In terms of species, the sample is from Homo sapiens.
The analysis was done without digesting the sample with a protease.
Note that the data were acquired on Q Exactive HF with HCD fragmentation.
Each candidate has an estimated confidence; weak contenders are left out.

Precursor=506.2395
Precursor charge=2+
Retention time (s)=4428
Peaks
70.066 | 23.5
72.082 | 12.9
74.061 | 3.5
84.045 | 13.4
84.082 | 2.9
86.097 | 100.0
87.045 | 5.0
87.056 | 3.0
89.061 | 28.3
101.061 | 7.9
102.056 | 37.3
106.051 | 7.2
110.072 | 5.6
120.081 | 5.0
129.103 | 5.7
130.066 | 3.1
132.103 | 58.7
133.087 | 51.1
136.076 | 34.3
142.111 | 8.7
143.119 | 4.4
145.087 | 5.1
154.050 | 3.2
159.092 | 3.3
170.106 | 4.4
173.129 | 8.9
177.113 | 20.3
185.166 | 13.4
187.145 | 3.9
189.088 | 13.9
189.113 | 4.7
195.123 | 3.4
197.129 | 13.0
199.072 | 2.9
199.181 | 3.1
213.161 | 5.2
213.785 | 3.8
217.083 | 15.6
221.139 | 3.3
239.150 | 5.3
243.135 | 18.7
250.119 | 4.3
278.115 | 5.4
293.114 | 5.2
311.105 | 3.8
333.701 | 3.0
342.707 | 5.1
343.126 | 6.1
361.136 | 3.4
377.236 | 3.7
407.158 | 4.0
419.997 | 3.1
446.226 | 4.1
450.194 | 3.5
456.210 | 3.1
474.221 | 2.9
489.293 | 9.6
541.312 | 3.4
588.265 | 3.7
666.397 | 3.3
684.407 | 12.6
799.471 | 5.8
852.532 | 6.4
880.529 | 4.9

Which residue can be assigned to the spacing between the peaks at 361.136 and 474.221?
The distance between the peaks is 113.085, which fits the residue mass of leucine or isoleucine (L/I), 113.084.

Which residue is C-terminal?
Leucine or isoleucine, written L/I.

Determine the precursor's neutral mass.
Evaluating 2 × (m/z − 1.00728) gives 1010.464 Da.

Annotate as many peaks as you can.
{"y1 +I": 132.103, "b2 +SE": 217.083, "b4 +SG": 361.136, "b5 +I": 474.221, "b6 +N": 588.265, "y2-H2O": 243.135, "b2-H2O": 199.072, "b4-H2O": 343.126, "b5-H2O": 456.210, "a2": 189.088, "a5": 446.226, "internal NYE": 407.158, "E-H2O immonium": 84.045, "L/I immonium": 86.097, "N immonium": 87.056, "E immonium": 102.056, "Y immonium": 136.076}

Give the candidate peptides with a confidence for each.
SESGINYEI (99%)

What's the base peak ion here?
The m/z 86.097 peak is L/I immonium, meaning the immonium ion of leucine or isoleucine.

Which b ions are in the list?
b2, b4, b5 and b6.